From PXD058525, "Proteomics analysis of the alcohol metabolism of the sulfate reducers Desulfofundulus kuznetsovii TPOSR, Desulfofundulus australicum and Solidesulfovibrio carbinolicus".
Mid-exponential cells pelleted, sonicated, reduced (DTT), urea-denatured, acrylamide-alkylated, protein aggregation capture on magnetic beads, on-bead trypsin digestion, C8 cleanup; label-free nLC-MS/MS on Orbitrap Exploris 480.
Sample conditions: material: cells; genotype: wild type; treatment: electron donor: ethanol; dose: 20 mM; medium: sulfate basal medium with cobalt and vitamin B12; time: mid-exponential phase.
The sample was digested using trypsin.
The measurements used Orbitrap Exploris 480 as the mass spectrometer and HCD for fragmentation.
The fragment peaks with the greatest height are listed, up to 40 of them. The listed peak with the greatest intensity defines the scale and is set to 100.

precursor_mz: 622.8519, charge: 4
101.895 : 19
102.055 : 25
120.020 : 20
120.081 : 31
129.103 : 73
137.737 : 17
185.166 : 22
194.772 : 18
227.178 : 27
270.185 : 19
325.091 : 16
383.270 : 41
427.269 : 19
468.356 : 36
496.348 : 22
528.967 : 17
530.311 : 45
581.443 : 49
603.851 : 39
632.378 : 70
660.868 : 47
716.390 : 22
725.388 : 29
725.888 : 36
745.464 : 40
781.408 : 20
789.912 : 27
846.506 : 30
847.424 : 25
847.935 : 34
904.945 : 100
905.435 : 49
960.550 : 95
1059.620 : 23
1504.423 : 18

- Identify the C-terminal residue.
  The residue is lysine (K).

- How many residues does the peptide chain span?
  Residues: 21.

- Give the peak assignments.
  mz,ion
102.055,imm E
120.081,imm F
129.103,y1-H2O
227.178,internal LL
468.356,b4
530.311,y9(2+)
581.443,b5
603.851,y10(2+)
632.378,y5
660.868,y11(2+)
716.390,y12-H2O(2+)
725.388,y12(2+)
725.888,y12(2+) 13C
745.464,y6
781.408,y13-NH3(2+)
789.912,y13(2+)
846.506,y7
847.424,y14(2+)
904.945,y15(2+)
960.550,y8
1059.620,y9

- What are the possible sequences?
  IKLLLVDDEENFVNTLSERLK [very strong, 98%]

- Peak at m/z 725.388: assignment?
  m/z 725.388 is y12(2+): the last 12 residues (ENFVNTLSERLK), charge 2+.

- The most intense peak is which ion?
  The annotation at m/z 904.945 is y15(2+), which stands for the last 15 residues (DDEENFVNTLSERLK), charge 2+.

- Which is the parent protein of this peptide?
  Response regulator (C3Y92_02655, A0A4P6HGV2, Solidesulfovibrio carbinolicus), residues 4 to 24.

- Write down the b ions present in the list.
  b4 and b5.